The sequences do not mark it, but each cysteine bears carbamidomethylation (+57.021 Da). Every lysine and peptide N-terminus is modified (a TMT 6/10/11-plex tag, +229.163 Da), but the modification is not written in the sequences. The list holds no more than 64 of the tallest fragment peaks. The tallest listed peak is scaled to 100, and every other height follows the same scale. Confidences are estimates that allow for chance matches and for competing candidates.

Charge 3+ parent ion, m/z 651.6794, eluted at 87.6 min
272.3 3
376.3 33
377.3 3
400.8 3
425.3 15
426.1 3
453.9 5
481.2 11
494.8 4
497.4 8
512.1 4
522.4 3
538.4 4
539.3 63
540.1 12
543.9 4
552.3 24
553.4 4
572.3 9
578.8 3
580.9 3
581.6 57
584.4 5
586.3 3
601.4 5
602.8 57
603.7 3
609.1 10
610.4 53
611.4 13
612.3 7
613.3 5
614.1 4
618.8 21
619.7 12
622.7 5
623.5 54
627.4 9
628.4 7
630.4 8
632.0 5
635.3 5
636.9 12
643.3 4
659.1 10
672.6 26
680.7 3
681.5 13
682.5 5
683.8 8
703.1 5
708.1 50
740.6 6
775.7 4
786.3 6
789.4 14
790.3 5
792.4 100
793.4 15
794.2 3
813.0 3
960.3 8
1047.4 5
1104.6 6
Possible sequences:
#1 QGT(ph)PVPASGPAAAYK: 0.98
Molecular formula: C79[13C]8H140N19[15N]2O27P; Monoisotopic mass: 1952.0174 Da; Precursor mass error: -0.5 ppm; Intensity explained: 71%; Bond coverage: 9 of 14; Source protein: Voltage-dependent R-type calcium channel subunit alpha-1E (Cacna1e, Q61290); Species: Mus musculus; Measured neutral mass: 1952.016 Da
Matched peaks: 376.3 [y1], 377.3 [y1 isotope], 425.3 [y6 2+], 453.9 [y7 2+], 481.2 [b7 2+], 497.4 [y8 2+], 522.4 [y2-NH3], 539.3 [y2], 540.1 [y2 isotope], 552.3 [b10-H3PO4 2+], 572.3 [y10-H2O 2+], 581.6 [y10 2+], 601.4 [b10 2+], 610.4 [y3], 611.4 [y3 isotope], 623.5 [b12-H3PO4 2+], 636.9 [b11 2+], 659.1 [b13-H3PO4 2+], 672.6 [b12 2+], 681.5 [y4], 682.5 [y4 isotope], 708.1 [b13 2+], 740.6 [b14-H3PO4 2+], 789.4 [b14 2+ or y14-H2O 2+], 792.4 [b5], 793.4 [b5 isotope], 1104.6 [b9]

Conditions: Species sampled: Mus musculus. Conditions of this sample: material: striatum; treatment: L-DOPA; extract: phosphopeptide enrichment (Fe-NTA). The protease here was trypsin. Acquisition details: instrument Orbitrap Fusion, fragmentation CID. Fragment m/z values are accurate only to about 0.5.